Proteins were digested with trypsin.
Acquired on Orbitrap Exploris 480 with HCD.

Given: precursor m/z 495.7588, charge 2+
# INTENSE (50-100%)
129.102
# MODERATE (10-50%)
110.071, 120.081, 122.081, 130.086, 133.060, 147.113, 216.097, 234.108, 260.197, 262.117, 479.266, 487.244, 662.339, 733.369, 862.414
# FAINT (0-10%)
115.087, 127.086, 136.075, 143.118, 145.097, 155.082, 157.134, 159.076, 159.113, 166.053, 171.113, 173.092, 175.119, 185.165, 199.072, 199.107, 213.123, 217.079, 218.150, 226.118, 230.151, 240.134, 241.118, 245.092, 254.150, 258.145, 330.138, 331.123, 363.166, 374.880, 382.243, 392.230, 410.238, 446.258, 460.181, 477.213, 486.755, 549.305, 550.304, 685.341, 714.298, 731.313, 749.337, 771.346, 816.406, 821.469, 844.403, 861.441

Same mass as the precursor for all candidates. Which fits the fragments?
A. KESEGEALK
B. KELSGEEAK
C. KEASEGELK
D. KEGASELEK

Option: C; peptide: KEASEGELK. Matched b and y ions per candidate: 7 for A, 6 for B, 9 for C and 5 for D.

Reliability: near certain
Ions assigned: y1 +K = 147.113, y2 +L = 260.197, y4 +GE = 446.258, y6 +SE = 662.339, y7 +A = 733.369, y8 +E = 862.414, b2 +KE = 258.145, b7 = 731.313, b8 +L = 844.403, y1-H2O = 129.102, y1-NH3 = 130.086, b2-H2O = 240.134, b2-NH3 = 241.118, b7-NH3 = 714.298, a2 = 230.151, a8 = 816.406, precursor-H2O^2+ = 486.755, precursor-NH3^2+ = 487.244